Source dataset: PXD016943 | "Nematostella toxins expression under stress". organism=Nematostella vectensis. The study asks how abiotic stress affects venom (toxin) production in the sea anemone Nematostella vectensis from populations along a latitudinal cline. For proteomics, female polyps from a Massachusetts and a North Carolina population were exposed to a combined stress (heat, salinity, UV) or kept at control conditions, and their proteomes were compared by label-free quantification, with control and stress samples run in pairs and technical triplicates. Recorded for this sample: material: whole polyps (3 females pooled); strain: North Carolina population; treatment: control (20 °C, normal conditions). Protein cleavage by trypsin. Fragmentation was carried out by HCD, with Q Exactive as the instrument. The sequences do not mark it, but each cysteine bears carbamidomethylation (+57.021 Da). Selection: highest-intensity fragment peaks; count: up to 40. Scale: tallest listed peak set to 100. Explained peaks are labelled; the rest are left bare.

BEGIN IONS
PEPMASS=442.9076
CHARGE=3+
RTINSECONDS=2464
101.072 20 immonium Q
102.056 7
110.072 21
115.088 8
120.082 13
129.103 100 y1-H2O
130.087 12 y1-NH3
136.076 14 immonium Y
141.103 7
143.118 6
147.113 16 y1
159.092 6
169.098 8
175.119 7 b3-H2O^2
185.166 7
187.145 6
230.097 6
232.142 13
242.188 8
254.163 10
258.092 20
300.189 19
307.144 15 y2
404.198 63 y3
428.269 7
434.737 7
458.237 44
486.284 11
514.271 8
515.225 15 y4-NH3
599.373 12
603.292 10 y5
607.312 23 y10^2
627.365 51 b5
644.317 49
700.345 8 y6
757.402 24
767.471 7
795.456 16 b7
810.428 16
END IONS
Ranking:
1. LPRPYPAQPCK (prob. 99%)
Mods: only the fixed ones | Formula: C60H95N17O15S | Calculated mass: 1325.6914 Da | Mass error: +7.2 ppm | Share of listed intensity explained: 51% | Residues the ladder does not order: P2-Y5